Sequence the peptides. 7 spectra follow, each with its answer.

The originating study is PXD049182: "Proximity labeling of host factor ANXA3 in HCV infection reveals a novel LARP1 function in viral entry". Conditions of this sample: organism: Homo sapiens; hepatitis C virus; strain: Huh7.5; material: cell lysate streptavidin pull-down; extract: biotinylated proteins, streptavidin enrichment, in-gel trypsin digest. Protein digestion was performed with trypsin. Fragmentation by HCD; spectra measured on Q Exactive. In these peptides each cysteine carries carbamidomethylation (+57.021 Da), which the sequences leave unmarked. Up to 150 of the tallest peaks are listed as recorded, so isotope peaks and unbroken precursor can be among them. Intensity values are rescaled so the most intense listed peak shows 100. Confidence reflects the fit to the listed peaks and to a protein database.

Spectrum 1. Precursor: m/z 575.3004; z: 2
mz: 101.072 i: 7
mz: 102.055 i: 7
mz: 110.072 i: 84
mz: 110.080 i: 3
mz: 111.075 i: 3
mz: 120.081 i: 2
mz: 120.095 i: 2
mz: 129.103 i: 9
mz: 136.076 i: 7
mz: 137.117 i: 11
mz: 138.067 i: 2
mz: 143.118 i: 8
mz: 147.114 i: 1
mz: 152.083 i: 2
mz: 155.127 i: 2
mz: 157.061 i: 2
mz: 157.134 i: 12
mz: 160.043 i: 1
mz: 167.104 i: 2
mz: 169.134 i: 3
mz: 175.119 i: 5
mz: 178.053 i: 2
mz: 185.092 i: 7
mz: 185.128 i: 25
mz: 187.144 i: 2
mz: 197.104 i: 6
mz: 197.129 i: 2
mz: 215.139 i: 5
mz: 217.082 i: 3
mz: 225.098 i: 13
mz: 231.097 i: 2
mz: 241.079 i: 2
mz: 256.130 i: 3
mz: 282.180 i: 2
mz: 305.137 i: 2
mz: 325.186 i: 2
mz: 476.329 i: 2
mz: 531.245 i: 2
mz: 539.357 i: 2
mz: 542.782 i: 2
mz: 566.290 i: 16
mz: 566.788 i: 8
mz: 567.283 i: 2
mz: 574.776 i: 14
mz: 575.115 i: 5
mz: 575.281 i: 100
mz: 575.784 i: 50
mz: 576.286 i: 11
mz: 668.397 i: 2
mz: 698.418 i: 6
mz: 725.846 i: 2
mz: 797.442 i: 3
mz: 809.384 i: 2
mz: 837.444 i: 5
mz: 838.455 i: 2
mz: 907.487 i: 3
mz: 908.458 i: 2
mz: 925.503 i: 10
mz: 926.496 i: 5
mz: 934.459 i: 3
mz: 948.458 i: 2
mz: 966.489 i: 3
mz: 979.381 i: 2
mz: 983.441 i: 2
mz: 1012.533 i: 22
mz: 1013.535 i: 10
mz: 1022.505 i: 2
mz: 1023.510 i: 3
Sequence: HSQEELLQR[Label:13C(6)15N(4)]
Conf.: 99%
Precursor mass error: +4.3 ppm
Explained intensity: 40%
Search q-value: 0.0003
Protein match: Enhancer of mRNA-decapping protein 4 (EDC4, Q6P2E9)
Measured neutral mass: 1148.586 Da
Stretches of unproven order: L6-Q8
Fragment assignments: 110.07 (imm(H)) | 185.13 (y1) | 1012.53 (y8) | 566.29 (parent-H2O²⁺) | 225.10 (b2) | 1013.54 (y8 isotope) | 925.50 (y7) | 566.79 (parent-H2O²⁺ isotope) | 102.06 (imm(E)) | 101.07 (imm(Q)) | 197.10 (a2) | 907.49 (y7-H2O) | 111.08 (imm(H) isotope) | 797.44 (y6) | 668.40 (y5) | 539.36 (y4)

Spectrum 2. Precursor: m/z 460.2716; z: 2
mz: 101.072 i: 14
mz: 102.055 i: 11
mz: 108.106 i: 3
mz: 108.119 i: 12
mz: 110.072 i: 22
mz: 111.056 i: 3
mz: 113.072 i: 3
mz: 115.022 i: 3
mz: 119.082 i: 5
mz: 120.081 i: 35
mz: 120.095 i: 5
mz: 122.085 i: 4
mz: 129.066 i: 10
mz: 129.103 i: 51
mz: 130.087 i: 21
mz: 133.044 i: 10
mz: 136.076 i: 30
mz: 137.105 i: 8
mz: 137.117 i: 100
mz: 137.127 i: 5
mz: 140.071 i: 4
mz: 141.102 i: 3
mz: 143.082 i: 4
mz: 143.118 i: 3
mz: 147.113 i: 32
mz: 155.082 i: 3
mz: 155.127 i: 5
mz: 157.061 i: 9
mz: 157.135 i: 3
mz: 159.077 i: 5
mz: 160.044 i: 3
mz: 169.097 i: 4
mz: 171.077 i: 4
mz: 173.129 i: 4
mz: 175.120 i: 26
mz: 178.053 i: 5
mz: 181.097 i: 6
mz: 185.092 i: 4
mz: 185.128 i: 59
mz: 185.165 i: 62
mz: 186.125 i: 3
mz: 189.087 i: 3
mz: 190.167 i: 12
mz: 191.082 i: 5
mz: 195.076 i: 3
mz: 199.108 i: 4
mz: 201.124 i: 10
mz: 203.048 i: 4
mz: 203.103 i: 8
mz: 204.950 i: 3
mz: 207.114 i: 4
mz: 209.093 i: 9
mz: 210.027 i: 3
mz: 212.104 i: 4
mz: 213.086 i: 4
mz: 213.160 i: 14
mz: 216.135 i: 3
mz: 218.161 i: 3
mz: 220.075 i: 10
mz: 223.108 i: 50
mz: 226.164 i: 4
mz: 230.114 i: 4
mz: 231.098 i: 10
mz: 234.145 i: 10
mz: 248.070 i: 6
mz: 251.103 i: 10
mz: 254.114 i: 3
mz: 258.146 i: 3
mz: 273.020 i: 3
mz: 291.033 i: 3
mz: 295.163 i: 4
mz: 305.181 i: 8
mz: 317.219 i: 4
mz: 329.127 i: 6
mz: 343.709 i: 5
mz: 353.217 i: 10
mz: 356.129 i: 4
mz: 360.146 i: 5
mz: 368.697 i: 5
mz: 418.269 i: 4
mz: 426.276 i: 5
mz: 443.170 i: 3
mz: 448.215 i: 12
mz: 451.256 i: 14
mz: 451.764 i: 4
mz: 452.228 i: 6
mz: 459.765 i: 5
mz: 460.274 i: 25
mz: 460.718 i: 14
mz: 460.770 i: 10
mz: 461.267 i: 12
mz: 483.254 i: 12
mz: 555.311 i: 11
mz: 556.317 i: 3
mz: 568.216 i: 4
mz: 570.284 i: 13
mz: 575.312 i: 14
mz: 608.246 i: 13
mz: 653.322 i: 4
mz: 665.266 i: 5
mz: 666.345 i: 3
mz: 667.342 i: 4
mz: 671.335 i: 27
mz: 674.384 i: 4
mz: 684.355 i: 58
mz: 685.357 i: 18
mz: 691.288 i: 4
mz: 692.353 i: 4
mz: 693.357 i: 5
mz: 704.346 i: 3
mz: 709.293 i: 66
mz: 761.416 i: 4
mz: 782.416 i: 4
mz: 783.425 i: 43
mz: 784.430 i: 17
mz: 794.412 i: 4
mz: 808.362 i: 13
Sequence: K[Label:13C(6)15N(2)]VEELQR[Label:13C(6)15N(4)]
Conf.: 99%
Precursor mass error: +3.6 ppm
Explained intensity: 20%
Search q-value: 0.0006
Measured neutral mass: 918.529 Da
Stretches of unproven order: L5-Q6
Fragment assignments: 185.13 (y1) | 684.36 (y5) | 783.43 (y6) | 460.27 (parent²⁺) | 685.36 (y5 isotope) | 784.43 (y6 isotope) | 101.07 (imm(Q)) | 102.06 (imm(E)) | 555.31 (y4) | 426.28 (y3) | 451.76 (parent-NH3²⁺) | 666.35 (y5-H2O) | 556.32 (y4 isotope)

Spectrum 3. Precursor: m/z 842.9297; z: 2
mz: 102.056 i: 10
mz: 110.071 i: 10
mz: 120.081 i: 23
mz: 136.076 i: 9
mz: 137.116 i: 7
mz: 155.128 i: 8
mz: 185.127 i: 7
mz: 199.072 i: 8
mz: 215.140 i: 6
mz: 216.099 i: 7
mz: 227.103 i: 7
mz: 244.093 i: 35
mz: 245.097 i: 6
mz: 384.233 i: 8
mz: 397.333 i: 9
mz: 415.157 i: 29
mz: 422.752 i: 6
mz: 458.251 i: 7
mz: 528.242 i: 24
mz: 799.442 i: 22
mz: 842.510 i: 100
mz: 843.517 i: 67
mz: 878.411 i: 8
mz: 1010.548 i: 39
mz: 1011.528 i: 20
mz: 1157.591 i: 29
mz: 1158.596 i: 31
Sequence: NEGNIFPNPEATFVK[Label:13C(6)15N(2)]
Conf.: 90%
Precursor mass error: +6.0 ppm
Explained intensity: 53%
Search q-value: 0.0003
Protein match: FACT complex subunit SPT16 (SUPT16H, Q9Y5B9)
Measured neutral mass: 1683.845 Da
Stretches of unproven order: N1-E2, G3-N4, P7-N8, P9-V14
Fragment assignments: 1010.55 (y9) | 244.09 (b2) | 1158.60 (y10 isotope) | 415.16 (b4) | 1157.59 (y10) | 528.24 (b5) | 120.08 (imm(F)) | 799.44 (y7) | 102.06 (imm(E)) | 155.13 (y1) | 384.23 (y3-NH3) | 227.10 (internal PE) | 137.12 (y1-H2O) | 216.10 (a2) | 245.10 (b2 isotope)

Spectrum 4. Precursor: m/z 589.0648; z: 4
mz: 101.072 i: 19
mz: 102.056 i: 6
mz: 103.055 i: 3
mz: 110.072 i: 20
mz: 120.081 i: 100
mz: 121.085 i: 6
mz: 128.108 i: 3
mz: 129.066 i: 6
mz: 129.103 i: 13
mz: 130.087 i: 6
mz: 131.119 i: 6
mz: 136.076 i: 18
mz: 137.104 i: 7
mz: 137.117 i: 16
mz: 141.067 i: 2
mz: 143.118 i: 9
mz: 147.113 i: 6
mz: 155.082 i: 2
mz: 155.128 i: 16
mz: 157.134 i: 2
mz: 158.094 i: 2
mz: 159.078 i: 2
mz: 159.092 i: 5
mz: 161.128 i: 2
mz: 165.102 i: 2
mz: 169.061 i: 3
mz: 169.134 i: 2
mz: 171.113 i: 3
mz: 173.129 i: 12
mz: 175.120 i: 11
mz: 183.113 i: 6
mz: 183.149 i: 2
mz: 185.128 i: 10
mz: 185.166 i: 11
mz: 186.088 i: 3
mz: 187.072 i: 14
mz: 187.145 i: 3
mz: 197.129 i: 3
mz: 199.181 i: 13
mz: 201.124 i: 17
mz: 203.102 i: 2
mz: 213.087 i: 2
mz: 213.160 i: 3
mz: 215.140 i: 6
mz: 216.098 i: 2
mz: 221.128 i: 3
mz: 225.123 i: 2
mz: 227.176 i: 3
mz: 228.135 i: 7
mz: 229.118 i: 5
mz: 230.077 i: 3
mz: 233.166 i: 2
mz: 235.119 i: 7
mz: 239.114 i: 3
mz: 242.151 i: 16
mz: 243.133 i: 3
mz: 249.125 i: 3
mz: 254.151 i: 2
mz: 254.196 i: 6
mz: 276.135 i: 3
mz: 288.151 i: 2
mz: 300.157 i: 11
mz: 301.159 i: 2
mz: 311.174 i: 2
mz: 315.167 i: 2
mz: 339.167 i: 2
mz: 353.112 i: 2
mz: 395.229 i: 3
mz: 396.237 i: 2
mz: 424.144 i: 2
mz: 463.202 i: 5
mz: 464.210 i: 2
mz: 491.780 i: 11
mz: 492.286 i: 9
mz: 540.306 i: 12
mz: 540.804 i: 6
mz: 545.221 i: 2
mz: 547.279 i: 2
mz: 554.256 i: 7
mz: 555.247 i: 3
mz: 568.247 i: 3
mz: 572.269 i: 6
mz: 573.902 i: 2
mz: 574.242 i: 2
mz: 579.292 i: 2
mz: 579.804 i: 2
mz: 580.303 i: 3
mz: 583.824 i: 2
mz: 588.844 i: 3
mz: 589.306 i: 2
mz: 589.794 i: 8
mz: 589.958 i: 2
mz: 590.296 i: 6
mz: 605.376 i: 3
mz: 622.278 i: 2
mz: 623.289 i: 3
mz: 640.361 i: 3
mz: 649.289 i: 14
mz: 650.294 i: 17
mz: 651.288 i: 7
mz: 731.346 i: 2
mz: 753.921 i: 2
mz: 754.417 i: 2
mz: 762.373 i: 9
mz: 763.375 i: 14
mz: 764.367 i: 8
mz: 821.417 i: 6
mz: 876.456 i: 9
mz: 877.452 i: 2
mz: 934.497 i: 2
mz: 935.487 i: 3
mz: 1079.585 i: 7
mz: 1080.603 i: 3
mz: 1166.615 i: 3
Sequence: LDNASAFQGAVISPHYDSLLVK[Label:13C(6)15N(2)]
Conf.: 90%
Precursor mass error: +4.1 ppm
Explained intensity: 41%
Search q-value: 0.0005
Protein match: Pyruvate carboxylase, mitochondrial (PC, P11498)
Measured neutral mass: 2352.230 Da
Stretches of unproven order: L1-D2, N3-A6, F7-Q8, G9-V11, H15-L20
Fragment assignments: 120.08 (imm(F)) | 110.07 (imm(H)) | 101.07 (imm(Q)) | 136.08 (imm(Y)) | 201.12 (a2) | 155.13 (y1) | 137.12 (y1-H2O) | 540.31 (y9²⁺) | 491.78 (y8²⁺) | 228.14 (internal GAV) | 1079.59 (y9) | 554.26 (b6-H2O) | 572.27 (b6) | 121.09 (imm(F) isotope) | 254.20 (y2) | 540.80 (y9²⁺ isotope) | 229.12 (b2) | 640.36 (y11²⁺) | 555.25 (b6-NH3) | 1166.62 (y10) | 583.82 (y10²⁺) | 754.42 (y14²⁺ isotope) | 753.92 (y14²⁺) | 315.17 (a3)

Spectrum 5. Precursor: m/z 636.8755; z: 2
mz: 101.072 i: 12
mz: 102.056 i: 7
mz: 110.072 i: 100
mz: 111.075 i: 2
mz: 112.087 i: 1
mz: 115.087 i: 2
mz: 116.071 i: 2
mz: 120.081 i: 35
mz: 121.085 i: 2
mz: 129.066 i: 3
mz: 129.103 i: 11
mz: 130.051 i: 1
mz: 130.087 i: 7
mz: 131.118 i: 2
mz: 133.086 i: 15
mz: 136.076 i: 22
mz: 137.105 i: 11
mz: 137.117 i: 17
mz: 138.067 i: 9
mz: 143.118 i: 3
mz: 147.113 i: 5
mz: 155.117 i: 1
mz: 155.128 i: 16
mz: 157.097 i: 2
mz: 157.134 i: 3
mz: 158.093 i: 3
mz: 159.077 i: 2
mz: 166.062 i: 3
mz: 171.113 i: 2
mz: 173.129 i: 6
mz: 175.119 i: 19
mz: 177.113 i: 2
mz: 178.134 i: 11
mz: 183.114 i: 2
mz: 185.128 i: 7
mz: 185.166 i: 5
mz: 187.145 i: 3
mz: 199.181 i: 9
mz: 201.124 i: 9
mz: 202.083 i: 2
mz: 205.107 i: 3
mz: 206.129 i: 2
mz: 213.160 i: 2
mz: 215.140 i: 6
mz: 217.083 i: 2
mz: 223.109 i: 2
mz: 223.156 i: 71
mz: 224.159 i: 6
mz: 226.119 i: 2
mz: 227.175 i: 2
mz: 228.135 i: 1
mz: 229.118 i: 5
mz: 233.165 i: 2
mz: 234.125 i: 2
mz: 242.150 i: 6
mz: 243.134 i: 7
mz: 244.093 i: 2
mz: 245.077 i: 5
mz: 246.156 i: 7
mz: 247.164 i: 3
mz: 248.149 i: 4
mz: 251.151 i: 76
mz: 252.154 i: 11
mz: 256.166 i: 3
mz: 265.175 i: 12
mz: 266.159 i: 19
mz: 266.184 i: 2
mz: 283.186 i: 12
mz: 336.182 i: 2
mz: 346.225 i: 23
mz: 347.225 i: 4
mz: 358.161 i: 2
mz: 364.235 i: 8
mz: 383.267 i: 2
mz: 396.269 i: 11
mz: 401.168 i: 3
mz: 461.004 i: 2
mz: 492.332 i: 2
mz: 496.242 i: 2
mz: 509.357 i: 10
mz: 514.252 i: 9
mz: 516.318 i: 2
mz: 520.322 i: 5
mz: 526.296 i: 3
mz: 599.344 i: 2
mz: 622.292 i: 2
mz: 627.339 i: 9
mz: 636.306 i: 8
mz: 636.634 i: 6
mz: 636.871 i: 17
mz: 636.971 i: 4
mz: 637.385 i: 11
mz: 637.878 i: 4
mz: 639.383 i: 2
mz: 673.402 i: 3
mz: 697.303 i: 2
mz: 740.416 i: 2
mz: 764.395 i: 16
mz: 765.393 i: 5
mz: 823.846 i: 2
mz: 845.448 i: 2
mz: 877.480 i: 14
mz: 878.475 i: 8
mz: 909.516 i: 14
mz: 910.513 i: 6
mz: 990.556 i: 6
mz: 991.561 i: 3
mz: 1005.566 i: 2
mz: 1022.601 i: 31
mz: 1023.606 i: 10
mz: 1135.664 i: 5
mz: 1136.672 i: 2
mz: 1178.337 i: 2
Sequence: HLLGVEDLLQK[Label:13C(6)15N(2)]
Conf.: 99%
Precursor mass error: +2.8 ppm
Explained intensity: 65%
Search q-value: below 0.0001
Protein match: Spectrin beta chain, non-erythrocytic 1 (SPTBN1, Q01082)
Measured neutral mass: 1271.736 Da
Stretches of unproven order: H1-L2, G4-V5, E6-D7
Fragment assignments: 110.07 (imm(H)) | 251.15 (b2) | 223.16 (a2) | 1022.60 (y9) | 346.23 (b3-H2O) | 266.16 (y2-NH3) | 636.87 (parent²⁺) | 137.12 (y1-H2O) | 764.40 (b7) | 155.13 (y1) | 909.52 (y8) | 877.48 (b8) | 265.18 (y2-H2O) | 101.07 (imm(Q)) | 283.19 (y2) | 129.10 (internal GV-CO) | 252.15 (b2 isotope) | 396.27 (y3) | 509.36 (y4) | 1023.61 (y9 isotope) | 201.12 (internal VE-CO) | 199.18 (internal LL-CO) | 364.24 (b3) | 102.06 (imm(E)) | 242.15 (internal LQ) | 224.16 (a2 isotope) | 990.56 (b9) | 910.51 (y8 isotope) | 229.12 (internal VE) | 520.32 (b5) | 765.39 (b7 isotope) | 245.08 (internal ED) | 347.23 (b3-H2O isotope) | 401.17 (internal GVED) | 991.56 (b9 isotope) | 143.12 (internal LG-CO) | 227.18 (internal LL) | 492.33 (y4-NH3) | 171.11 (internal LG) | 157.10 (internal GV) | 358.16 (internal EDL) | 111.08 (imm(H) isotope) | 1005.57 (y9-NH3) | 383.27 (internal LLGV) | 217.08 (internal ED-CO)

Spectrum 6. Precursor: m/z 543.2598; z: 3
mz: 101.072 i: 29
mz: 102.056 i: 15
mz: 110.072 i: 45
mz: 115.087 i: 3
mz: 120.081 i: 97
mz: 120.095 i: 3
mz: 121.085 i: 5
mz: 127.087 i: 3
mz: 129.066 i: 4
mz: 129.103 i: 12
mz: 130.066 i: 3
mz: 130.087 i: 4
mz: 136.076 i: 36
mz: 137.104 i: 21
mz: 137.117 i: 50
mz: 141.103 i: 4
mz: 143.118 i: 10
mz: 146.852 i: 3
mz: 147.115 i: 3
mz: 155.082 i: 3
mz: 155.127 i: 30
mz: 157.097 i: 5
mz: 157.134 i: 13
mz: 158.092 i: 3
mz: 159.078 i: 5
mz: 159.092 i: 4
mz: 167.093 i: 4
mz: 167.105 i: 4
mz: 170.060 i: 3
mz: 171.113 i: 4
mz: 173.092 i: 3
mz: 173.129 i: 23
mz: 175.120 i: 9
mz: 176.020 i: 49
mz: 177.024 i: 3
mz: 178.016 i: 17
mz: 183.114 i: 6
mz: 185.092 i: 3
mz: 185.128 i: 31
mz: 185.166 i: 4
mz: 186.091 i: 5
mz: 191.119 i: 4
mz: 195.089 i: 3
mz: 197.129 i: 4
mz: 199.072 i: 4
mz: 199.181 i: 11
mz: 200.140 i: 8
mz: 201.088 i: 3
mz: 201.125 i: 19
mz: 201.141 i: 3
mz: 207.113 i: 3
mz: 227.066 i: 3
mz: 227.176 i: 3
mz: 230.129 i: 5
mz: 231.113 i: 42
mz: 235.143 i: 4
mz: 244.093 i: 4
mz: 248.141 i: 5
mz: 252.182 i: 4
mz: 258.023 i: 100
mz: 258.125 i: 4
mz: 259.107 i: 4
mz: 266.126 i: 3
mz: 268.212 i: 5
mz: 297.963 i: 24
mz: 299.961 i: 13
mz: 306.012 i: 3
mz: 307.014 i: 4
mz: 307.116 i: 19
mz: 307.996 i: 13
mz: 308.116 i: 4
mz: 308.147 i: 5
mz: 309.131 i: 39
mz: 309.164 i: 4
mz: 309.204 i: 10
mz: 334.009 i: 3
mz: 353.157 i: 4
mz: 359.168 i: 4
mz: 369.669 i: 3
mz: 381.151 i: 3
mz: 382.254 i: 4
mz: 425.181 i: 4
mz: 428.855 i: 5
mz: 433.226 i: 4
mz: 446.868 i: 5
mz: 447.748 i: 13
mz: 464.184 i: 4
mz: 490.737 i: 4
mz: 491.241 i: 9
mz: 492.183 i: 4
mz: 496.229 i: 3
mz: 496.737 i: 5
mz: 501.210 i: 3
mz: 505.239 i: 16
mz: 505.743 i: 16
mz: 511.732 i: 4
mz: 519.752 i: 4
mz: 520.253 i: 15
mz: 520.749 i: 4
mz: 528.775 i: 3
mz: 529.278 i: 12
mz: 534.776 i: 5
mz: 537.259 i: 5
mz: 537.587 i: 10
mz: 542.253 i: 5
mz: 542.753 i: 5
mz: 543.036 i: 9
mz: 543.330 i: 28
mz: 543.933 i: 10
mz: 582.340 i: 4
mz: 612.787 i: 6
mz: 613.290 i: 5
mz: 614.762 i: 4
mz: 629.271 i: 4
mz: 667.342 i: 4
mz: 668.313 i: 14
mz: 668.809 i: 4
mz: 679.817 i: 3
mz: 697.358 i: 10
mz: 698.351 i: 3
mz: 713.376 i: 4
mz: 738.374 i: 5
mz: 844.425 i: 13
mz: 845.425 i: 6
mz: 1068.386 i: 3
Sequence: QFQDAGHFDAENIK[Label:13C(6)15N(2)]
Conf.: 95%
Precursor mass error: +3.6 ppm
Explained intensity: 32%
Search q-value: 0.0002
Protein match: Spectrin alpha chain, non-erythrocytic 1 (SPTAN1, Q13813)
Measured neutral mass: 1626.758 Da
Stretches of unproven order: Q1-Q3, D4-A5, A10-E11
Fragment assignments: 120.08 (imm(F)) | 137.12 (y1-H2O) | 110.07 (imm(H)) | 155.13 (y1) | 101.07 (a1) | 102.06 (imm(E)) | 668.31 (y12-NH3²⁺) | 844.43 (y7) | 537.59 (parent-NH3³⁺) | 697.36 (y6) | 491.24 (y8²⁺) | 612.79 (y11²⁺) | 183.11 (y3-NH3²⁺) | 845.43 (y7 isotope) | 248.14 (a2) | 121.09 (imm(F) isotope) | 613.29 (y11²⁺ isotope) | 537.26 (parent-H2O³⁺) | 268.21 (y2) | 244.09 (internal DAG) | 258.13 (b2-H2O) | 519.75 (y9²⁺) | 668.81 (y12-NH3²⁺ isotope) | 382.25 (y3) | 614.76 (b11-H2O²⁺) | 259.11 (b2-NH3) | 582.34 (y5) | 629.27 (b6-H2O) | 266.13 (internal AGH) | 501.21 (b4-H2O) | 381.15 (internal DAGH)

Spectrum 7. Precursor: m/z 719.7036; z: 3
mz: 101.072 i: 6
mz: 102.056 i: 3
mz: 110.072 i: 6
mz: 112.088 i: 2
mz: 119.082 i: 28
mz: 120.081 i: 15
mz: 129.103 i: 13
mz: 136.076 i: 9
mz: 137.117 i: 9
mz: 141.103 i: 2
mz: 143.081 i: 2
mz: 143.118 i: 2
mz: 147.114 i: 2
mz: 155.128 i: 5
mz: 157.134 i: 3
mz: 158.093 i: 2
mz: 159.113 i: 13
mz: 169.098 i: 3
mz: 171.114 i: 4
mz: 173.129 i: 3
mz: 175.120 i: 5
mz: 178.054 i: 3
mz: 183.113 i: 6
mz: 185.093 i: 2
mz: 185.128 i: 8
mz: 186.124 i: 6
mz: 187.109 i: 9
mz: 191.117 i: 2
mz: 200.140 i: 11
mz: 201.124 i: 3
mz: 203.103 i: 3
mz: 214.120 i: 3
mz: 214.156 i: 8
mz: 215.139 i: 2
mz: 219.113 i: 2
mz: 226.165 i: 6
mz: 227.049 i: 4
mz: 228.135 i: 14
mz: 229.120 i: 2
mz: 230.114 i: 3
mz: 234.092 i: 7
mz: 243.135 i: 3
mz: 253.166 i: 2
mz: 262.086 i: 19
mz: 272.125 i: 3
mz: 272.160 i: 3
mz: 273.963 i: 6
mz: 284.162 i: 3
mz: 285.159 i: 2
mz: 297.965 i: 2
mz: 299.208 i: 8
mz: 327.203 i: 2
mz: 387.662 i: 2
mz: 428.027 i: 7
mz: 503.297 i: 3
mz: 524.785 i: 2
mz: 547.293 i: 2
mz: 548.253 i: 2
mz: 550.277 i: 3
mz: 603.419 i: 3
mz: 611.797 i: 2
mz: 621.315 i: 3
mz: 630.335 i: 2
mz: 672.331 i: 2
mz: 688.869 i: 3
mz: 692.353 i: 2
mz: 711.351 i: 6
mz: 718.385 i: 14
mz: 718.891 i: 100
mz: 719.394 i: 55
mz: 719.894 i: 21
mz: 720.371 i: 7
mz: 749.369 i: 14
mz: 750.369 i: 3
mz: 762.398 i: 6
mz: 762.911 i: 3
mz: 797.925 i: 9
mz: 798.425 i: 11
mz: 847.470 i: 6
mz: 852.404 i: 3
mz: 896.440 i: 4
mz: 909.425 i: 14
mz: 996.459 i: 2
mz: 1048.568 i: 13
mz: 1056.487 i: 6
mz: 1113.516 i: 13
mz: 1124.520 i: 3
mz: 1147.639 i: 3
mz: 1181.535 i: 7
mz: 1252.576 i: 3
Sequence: TCTTVAFTQVNSEDK[Label:13C(6)15N(2)]GALAK[Label:13C(6)15N(2)]
Conf.: 99%
Precursor mass error: +6.3 ppm
Explained intensity: 20%
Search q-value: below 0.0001
Protein match: Large ribosomal subunit protein eL8 (RPL7A, P62424)
Measured neutral mass: 2156.089 Da
Stretches of unproven order: T1-C2, T3-V5, T8-Q9, N11-S12, E13-D14, K15-L18
Fragment assignments: 262.09 (b2) | 120.08 (imm(F)) | 1048.57 (y10) | 798.43 (y15²⁺ isotope) | 797.93 (y15²⁺) | 137.12 (y1-H2O) | 234.09 (a2) | 101.07 (imm(Q)) | 226.17 (y2) | 762.40 (y14²⁺) | 847.47 (y8) | 155.13 (y1) | 272.16 (internal TVA) | 102.06 (imm(E)) | 603.42 (y6) | 1147.64 (y11) | 688.87 (y13²⁺) | 524.79 (y10²⁺)